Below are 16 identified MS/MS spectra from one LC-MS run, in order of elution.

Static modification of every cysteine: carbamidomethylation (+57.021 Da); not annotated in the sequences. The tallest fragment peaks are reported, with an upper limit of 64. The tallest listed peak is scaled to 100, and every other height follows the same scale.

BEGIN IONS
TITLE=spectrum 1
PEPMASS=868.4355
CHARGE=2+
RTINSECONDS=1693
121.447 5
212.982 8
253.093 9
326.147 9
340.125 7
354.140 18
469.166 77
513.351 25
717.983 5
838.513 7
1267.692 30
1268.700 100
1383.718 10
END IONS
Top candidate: [+42.0106]-SSHDPSSSAPIDIKPR (confidence 90%)
Precursor mass error: +1.6 ppm
Cleavages seen: 4 of 15
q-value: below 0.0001
Fragment matches: 469.17 is b4; 1267.69 is y12; 513.35 is y4; 354.14 is b3; 253.09 is int(HD); 326.15 is a3; 838.51 is y7; 340.13 is int(SHD)

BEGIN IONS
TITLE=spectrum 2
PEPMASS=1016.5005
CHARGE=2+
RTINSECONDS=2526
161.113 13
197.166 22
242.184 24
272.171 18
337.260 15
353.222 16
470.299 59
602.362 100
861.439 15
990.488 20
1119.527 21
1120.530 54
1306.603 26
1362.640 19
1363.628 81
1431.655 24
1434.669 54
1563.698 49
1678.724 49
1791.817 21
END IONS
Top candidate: KLLDEAGWEEGSDGIREK (confidence 90%)
Precursor mass error: -2.2 ppm
Cleavages seen: 7 of 17
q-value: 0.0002
Fragment matches: 602.36 is y5; 470.30 is b4; 242.18 is b2; 1119.53 is y10; 990.49 is y9; 1362.64 is y12; 861.44 is y8; 337.26 is b3-H2O

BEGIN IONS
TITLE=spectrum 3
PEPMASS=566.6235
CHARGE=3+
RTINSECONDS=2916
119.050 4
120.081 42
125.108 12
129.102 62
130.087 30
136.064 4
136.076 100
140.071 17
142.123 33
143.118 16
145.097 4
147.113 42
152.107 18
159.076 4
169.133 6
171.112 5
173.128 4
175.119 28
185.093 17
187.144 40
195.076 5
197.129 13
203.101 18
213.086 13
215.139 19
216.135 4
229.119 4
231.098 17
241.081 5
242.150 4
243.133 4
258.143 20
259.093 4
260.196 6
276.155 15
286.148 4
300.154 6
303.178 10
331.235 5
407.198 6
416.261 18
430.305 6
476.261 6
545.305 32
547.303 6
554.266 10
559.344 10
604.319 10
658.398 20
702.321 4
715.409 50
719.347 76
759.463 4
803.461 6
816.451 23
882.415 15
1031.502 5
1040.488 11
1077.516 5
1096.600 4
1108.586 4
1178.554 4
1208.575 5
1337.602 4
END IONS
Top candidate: RTAFAGDYTGLEIQR (confidence 99%)
Precursor mass error: -2.7 ppm
Cleavages seen: 11 of 14
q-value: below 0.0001
Fragment matches: 136.08 is immonium Y; 719.35 is b7; 715.41 is y6; 120.08 is immonium F; 545.31 is y4; 175.12 is y1; 816.45 is y7; 658.40 is y5; 215.14 is int(LE-CO); 416.26 is y3; 143.12 is int(GL-CO); 882.42 is b8; 1040.49 is b10; 303.18 is y2; 604.32 is b6; 547.30 is b5; 300.15 is int(GLE); 476.26 is b4; 171.11 is int(GL); 1077.52 is y9-NH3; 159.08 is int(TG); 286.15 is y2-NH3; 702.32 is b7-NH3; 243.13 is int(LE); 242.15 is int(IQ)

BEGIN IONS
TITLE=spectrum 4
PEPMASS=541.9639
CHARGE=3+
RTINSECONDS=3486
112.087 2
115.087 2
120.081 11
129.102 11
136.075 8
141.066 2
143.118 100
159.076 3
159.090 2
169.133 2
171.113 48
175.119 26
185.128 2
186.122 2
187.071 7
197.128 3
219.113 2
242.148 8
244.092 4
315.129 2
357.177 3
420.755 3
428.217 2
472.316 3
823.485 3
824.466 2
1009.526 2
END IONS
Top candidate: GLADAGLADPDRIAIR (confidence 90%)
Precursor mass error: -2.6 ppm
Cleavages seen: 7 of 15
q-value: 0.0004
Fragment matches: 143.12 is a2; 171.11 is b2; 175.12 is y1; 242.15 is b3; 187.07 is int(AD); 244.09 is int(DAG); 159.08 is int(AD-CO); 823.49 is y7-NH3; 357.18 is b4; 420.76 is y7²⁺; 472.32 is y4; 185.13 is int(LA); 428.22 is b5; 1009.53 is y9-NH3; 315.13 is int(ADAG); 112.09 is immonium R-NH3

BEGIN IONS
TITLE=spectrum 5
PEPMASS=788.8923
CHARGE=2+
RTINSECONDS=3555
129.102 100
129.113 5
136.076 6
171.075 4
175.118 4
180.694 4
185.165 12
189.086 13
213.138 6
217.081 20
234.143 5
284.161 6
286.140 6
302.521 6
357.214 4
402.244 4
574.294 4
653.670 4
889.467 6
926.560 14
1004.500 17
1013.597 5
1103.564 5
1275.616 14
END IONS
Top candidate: STLGDVDTTLGDVQR (confidence 99%)
Precursor mass error: -2.5 ppm
Cleavages seen: 8 of 14
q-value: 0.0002
Fragment matches: 1004.50 is y9; 1275.62 is y12; 189.09 is b2; 889.47 is y8; 286.14 is int(LGD); 284.16 is b3-H2O; 129.11 is immonium R; 1103.56 is y10; 175.12 is y1; 402.24 is y3; 574.29 is y5; 171.08 is b2-H2O

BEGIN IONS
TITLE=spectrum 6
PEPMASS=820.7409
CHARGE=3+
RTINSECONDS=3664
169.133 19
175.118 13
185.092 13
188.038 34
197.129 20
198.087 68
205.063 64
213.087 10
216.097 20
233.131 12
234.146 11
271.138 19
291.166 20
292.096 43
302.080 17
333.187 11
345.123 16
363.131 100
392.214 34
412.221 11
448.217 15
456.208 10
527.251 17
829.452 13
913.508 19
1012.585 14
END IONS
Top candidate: ASGM[+15.9949]IDPDPSDAPTRPILFATGSK (confidence 90%)
Precursor mass error: +0.3 ppm
Cleavages seen: 6 of 23
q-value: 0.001
Fragment matches: 363.13 is b4; 198.09 is b3-H2O; 205.06 is int(GM[+15.9949]); 292.10 is int(SGM[+15.9949]); 392.21 is y4; 216.10 is b3; 291.17 is y3; 345.12 is b4-H2O; 829.45 is y16²⁺; 185.09 is int(PS); 234.15 is y2; 412.22 is b5-CH4SO; 213.09 is int(DP)

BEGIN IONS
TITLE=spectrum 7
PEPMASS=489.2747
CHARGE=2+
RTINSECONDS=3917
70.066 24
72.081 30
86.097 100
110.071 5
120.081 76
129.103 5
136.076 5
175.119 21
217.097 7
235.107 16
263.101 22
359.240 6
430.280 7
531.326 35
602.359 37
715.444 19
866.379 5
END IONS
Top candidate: FDLATAIAR (confidence 90%); else FDLAATLAR (confidence 5%)
The evidence is split between these peptides.
Precursor mass error: +0.7 ppm
Cleavages seen: 6 of 8
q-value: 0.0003
Fragment matches for the leading candidate: 86.10 is immonium L/I; 120.08 is immonium F; 602.36 is y6; 531.33 is y5; 263.10 is b2; 175.12 is y1; 715.44 is y7; 235.11 is a2; 430.28 is y4; 359.24 is y3

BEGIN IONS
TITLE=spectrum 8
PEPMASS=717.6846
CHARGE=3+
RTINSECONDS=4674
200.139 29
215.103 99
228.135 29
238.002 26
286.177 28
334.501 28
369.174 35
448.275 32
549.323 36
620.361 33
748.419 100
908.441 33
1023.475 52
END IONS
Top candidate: VDVTALNLNGMDCGAATSTLK (confidence 90%)
Precursor mass error: -1.3 ppm
Cleavages seen: 7 of 20
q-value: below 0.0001
Fragment matches: 748.42 is y8; 215.10 is b2; 1023.48 is y10; 549.32 is y5; 908.44 is y9; 620.36 is y6; 448.28 is y4; 228.14 is int(LN); 200.14 is int(LN-CO); 286.18 is a3

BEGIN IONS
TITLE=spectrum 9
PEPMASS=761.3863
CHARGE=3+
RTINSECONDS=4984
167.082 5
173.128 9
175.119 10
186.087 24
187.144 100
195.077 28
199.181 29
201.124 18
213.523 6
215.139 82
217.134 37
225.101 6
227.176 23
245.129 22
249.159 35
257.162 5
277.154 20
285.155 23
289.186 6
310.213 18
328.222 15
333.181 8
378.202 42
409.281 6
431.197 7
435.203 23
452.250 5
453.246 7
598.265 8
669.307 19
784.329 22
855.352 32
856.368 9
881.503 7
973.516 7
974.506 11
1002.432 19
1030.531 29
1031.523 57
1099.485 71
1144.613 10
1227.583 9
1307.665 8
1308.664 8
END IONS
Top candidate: ILTVTSVGGAVGQPFADAYCGAK (confidence 90%)
Precursor mass error: -1.8 ppm
Cleavages seen: 9 of 22
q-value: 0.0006
Fragment matches: 1099.49 is y10; 855.35 is y8; 199.18 is a2; 186.09 is int(GGA); 435.20 is y4; 285.16 is int(VGQ); 227.18 is b2; 784.33 is y7; 669.31 is y6; 1002.43 is y9; 201.12 is y2-NH3; 310.21 is b3-H2O; 328.22 is b3; 598.27 is y5; 881.50 is b10-H2O; 409.28 is b4-H2O; 257.16 is y3-H2O

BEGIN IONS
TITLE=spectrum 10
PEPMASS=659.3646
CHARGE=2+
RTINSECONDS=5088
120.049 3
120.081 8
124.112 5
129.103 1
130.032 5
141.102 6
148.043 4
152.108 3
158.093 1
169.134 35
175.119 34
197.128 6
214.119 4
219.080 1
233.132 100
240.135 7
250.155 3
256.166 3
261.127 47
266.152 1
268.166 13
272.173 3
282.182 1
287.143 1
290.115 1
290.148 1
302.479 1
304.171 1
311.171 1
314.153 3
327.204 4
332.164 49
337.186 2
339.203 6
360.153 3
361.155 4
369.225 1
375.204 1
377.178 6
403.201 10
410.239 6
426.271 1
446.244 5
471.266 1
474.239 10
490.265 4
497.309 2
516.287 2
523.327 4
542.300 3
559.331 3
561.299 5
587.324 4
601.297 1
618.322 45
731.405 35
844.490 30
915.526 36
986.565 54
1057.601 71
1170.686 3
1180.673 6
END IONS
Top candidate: M[+15.9949]IAAALLGALSDR (confidence 99%)
Precursor mass error: +1.8 ppm
Cleavages seen: 12 of 12
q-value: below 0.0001
Fragment matches: 233.13 is a2; 1057.60 is y11; 986.57 is y10; 332.16 is b3; 261.13 is b2; 618.32 is y6; 915.53 is y9; 731.41 is y7; 175.12 is y1; 844.49 is y8; 268.17 is b3-CH4SO; 403.20 is b4; 474.24 is b5; 197.13 is b2-CH4SO; 339.20 is b4-CH4SO; 410.24 is b5-CH4SO; 377.18 is y3; 561.30 is y5; 446.24 is a5; 587.32 is b6; 214.12 is int(AAA); 523.33 is b6-CH4SO; 490.27 is y4; 327.20 is int(IAAA); 360.15 is y3-NH3; 1170.69 is y12; 559.33 is a6; 256.17 is int(IAA); 314.15 is b3-H2O; 120.05 is a1; 304.17 is a3; 601.30 is y6-NH3; 290.15 is y2; 158.09 is y1-NH3; 375.20 is a4

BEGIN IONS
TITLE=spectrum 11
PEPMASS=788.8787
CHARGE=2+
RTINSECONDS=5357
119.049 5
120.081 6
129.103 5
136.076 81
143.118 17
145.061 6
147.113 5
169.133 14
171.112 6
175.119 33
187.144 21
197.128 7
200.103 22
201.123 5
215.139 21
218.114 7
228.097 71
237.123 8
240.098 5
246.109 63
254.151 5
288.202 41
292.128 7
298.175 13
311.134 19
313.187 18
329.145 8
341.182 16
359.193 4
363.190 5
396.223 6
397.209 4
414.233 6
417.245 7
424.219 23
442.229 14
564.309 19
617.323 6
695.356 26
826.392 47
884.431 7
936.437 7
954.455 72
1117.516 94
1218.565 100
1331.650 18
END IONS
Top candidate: SGTLTYQMMFELR (confidence 99%)
Precursor mass error: +0.2 ppm
Cleavages seen: 11 of 12
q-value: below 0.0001
Fragment matches: 1218.57 is y9; 1117.52 is y8; 136.08 is immonium Y; 954.46 is y7; 228.10 is b3-H2O; 246.11 is b3; 826.39 is y6; 288.20 is y2; 175.12 is y1; 695.36 is y5; 215.14 is int(TL); 187.14 is int(TL-CO); 564.31 is y4; 1331.65 is y10; 341.18 is b4-H2O; 442.23 is b5-H2O; 292.13 is int(YQ); 197.13 is int(TL-H2O); 417.25 is y3; 218.11 is a3; 936.44 is y7-H2O; 145.06 is b2; 120.08 is immonium F; 359.19 is b4

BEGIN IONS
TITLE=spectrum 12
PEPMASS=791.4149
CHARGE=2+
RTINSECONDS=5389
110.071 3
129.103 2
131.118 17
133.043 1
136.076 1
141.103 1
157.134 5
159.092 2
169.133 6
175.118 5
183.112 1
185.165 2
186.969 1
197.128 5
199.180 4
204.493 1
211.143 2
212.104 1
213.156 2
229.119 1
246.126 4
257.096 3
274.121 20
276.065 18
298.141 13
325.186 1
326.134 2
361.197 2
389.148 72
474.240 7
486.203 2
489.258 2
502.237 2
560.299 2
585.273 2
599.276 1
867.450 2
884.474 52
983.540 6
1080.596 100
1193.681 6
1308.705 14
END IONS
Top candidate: LCDLPVPNLAQWR (confidence 99%)
Precursor mass error: +1.2 ppm
Cleavages seen: 9 of 12
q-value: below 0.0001
Fragment matches: 1080.60 is y9; 389.15 is b3; 884.47 is y7; 274.12 is b2; 276.07 is int(CD); 1308.71 is y11; 474.24 is a4; 1193.68 is y10; 983.54 is y8; 169.13 is int(PV-CO); 175.12 is y1; 197.13 is int(PV); 246.13 is a2; 361.20 is y2; 867.45 is y7-NH3; 502.24 is b4; 486.20 is int(CDLP); 489.26 is y3; 560.30 is y4; 211.14 is int(LP); 159.09 is immonium W; 325.19 is int(PNL); 599.28 is b5; 212.10 is int(PN); 229.12 is int(DL); 133.04 is immonium C(cam)

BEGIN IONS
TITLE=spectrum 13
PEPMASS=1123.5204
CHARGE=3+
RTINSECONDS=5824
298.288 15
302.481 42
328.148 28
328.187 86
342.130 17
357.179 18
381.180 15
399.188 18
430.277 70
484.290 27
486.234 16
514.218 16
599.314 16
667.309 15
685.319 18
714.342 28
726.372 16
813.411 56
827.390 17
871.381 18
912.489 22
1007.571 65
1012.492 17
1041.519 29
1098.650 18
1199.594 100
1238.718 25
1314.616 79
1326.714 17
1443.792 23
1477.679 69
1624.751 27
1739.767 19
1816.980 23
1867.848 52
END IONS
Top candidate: IVDPETASAQAASM[+15.9949]LGADFYDGTEVVDDHTVK (confidence 90%)
Precursor mass error: -0.2 ppm
Cleavages seen: 15 of 31
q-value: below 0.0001
Fragment matches: 1199.59 is y11; 328.19 is b3; 1314.62 is y12; 1477.68 is y13; 813.41 is b8; 1867.85 is y17; 1041.52 is y9; 328.15 is int(PET); 714.34 is y6; 1624.75 is y14; 484.29 is y4; 912.49 is y8; 1739.77 is y15; 357.18 is int(LGAD); 399.19 is int(PETA); 1012.49 is b10; 342.13 is int(DPE); 599.31 is y5; 726.37 is b7

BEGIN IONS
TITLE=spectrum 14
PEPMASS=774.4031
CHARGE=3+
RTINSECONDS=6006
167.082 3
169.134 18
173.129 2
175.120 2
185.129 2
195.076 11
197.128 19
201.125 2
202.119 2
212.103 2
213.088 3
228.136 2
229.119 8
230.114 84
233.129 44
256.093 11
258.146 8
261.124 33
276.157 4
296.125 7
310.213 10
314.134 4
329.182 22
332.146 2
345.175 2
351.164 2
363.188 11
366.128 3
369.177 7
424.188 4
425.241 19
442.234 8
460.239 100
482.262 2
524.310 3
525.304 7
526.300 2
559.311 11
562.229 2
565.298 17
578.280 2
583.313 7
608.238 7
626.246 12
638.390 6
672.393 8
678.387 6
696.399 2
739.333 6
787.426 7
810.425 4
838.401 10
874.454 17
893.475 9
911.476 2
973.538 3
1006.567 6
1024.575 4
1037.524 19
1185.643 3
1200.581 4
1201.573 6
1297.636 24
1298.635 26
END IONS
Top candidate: TQVPVLDGTLPYYSDLVPSEK (confidence 99%)
Precursor mass error: +1.6 ppm
Cleavages seen: 16 of 20
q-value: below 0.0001
Fragment matches: 460.24 is y4; 230.11 is b2; 233.13 is int(PY-CO); 261.12 is int(PY); 1298.64 is y11 M+1; 1297.64 is y11; 329.18 is b3; 1037.52 is y9; 425.24 is int(PVLD); 197.13 is int(VP); 169.13 is int(VP-CO); 874.45 is y8; 626.25 is int(PYYSD); 363.19 is y3; 559.31 is y5; 310.21 is int(PVL); 893.48 is b9-H2O; 258.15 is y2-H2O; 229.12 is int(LD); 672.39 is y6; 442.23 is y4-H2O; 583.31 is int(PVLDGT); 525.30 is b5; 787.43 is y7; 296.13 is int(PSE-H2O); 1006.57 is b10-H2O; 739.33 is int(PYYSDL); 638.39 is b6; 276.16 is y2; 1200.58 is y10; 314.13 is int(PSE); 424.19 is int(PYY); 1024.58 is b10; 810.43 is b8; 213.09 is b2-NH3; 366.13 is int(YSD); 228.14 is int(QV); 212.10 is b2-H2O; 201.13 is int(LD-CO); 911.48 is b9; 345.18 is y3-H2O; 482.26 is int(PVLDG); 202.12 is a2

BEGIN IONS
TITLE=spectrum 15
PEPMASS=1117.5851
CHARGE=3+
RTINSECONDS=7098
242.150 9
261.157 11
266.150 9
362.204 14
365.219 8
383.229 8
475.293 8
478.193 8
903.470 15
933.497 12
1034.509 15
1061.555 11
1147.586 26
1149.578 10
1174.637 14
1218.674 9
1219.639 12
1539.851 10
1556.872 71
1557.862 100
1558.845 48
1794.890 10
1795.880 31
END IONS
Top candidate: RQQTFLEMIASENFVPVSVLQSQGSVLTNK (confidence 90%)
Precursor mass error: -0.2 ppm
Cleavages seen: 10 of 29
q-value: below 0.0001
Fragment matches: 1557.86 is y15 M+1; 1556.87 is y15; 1147.59 is b9; 1034.51 is b8; 903.47 is b7; 362.20 is y3; 1174.64 is y11; 933.50 is y9; 261.16 is y2; 1061.56 is y10; 1539.85 is y15-NH3; 1794.89 is b15; 242.15 is int(LQ); 475.29 is y4; 383.23 is int(VPVS); 478.19 is int(SENF)

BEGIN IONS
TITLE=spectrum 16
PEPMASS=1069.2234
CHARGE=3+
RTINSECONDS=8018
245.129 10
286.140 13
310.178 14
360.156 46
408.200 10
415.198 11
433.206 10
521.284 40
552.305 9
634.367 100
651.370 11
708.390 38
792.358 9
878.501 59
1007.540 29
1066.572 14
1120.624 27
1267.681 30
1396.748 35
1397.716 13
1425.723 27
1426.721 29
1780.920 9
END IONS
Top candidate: AAAHGLIPFSTPFDPTSVEFLEGLGVELYK (confidence 90%)
Precursor mass error: +3.1 ppm
Cleavages seen: 14 of 29
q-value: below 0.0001
Fragment matches: 634.37 is b7; 878.50 is b9; 360.16 is int(PFD); 521.28 is b6; 708.39 is y6; 1396.75 is y12; 1267.68 is y11; 1426.72 is b14 M+1; 1007.54 is y9; 1120.62 is y10; 1425.72 is b14; 310.18 is y2; 1066.57 is b11; 1397.72 is a14; 286.14 is int(STP); 651.37 is y5; 408.20 is b5; 245.13 is int(PF); 433.21 is int(PFST); 552.31 is y4; 1780.92 is y16

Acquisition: The origin of the sample is Microbacterium sp. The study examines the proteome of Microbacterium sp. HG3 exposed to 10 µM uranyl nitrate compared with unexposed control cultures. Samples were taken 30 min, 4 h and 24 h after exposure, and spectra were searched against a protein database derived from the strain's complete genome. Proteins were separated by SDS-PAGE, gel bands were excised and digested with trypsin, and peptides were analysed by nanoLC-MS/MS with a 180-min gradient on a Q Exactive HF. Experimental condition: strain: HG3. Protein digestion was performed with trypsin. The spectra were recorded on Q Exactive HF.